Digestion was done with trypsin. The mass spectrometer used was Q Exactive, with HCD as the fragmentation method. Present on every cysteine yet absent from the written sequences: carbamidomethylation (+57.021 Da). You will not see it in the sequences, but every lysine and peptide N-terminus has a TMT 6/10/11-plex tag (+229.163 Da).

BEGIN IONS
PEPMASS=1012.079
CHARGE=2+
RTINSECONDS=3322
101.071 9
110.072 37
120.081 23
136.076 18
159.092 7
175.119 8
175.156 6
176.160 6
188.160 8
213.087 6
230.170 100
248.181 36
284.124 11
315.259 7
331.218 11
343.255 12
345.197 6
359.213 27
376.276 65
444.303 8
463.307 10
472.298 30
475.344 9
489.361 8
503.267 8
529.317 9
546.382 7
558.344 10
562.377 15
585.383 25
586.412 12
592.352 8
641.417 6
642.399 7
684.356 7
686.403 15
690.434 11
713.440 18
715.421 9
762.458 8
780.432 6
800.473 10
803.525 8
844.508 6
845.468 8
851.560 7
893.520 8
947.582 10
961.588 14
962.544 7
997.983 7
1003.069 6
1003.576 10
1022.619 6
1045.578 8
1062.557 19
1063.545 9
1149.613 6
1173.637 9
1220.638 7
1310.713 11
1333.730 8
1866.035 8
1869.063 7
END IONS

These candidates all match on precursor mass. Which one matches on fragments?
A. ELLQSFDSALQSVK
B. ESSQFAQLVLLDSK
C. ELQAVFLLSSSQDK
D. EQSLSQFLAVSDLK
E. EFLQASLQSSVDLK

ELLQSFDSALQSVK, choice A.

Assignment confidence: 0.99
Peak assignments: 376.276 -> y1 | 475.344 -> y2 | 562.377 -> y3 | 690.434 -> y4 | 803.525 -> y5 | 961.588 -> y7 | 1310.713 -> y10 | 359.213 -> b1 | 472.298 -> b2 | 585.383 -> b3 | 713.440 -> b4 | 800.473 -> b5 | 1220.638 -> b9 | 1333.730 -> b10 | 331.218 -> a1 | 444.303 -> a2 | 1003.069 -> precursor-H2O 2+ | 101.071 -> immonium Q | 120.081 -> immonium F | 230.170 -> cleaved tag | 1003.576 -> precursor-H2O 2+ iso1